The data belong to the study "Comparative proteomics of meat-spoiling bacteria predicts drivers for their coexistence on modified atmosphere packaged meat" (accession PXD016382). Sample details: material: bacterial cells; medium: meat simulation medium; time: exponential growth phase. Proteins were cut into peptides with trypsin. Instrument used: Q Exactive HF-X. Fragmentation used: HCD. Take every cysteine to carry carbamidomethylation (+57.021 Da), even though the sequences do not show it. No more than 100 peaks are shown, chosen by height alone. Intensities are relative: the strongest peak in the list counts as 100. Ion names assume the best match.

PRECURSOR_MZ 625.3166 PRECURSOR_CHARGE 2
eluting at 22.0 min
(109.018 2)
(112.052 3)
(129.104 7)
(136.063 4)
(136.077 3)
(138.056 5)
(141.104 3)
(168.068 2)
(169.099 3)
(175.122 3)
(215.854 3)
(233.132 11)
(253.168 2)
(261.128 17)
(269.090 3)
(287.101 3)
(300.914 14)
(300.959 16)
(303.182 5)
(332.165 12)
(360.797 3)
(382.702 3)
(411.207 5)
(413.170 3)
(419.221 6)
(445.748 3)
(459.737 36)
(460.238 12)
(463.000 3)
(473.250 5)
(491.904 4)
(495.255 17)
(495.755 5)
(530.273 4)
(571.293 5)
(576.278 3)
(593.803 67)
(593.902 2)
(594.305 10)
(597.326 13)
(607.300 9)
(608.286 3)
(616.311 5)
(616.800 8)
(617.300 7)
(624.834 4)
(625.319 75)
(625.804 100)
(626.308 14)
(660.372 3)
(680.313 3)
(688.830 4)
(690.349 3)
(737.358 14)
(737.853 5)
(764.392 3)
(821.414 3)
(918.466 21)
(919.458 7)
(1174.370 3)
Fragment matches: 136.077 imm Y | 175.122 y1 | 233.132 a2 | 261.128 b2 | 332.165 b3 | 382.702 y7^2 | 411.207 y8^2 | 459.737 y9^2 | 460.238 y9^2 isotope | 473.250 y4 | 495.255 y10^2 | 495.755 y10^2 isotope | 530.273 y5 | 616.311 precursor-H2O^2 | 616.800 precursor-NH3^2 | 617.300 precursor-NH3^2 isotope | 625.319 precursor^2 | 764.392 y7 | 821.414 y8 | 918.466 y9
Suggested sequence: PYAPGPHGPNSR, probability 0.99
PTMs: none
Molecular formula: C55H80N18O16
Error: +14.9 ppm
Share of listed intensity explained: 41%
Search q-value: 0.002
Neutral mass: 1248.619 Da
Order taken from the database: P1-Y2, P6-H7, P9-S11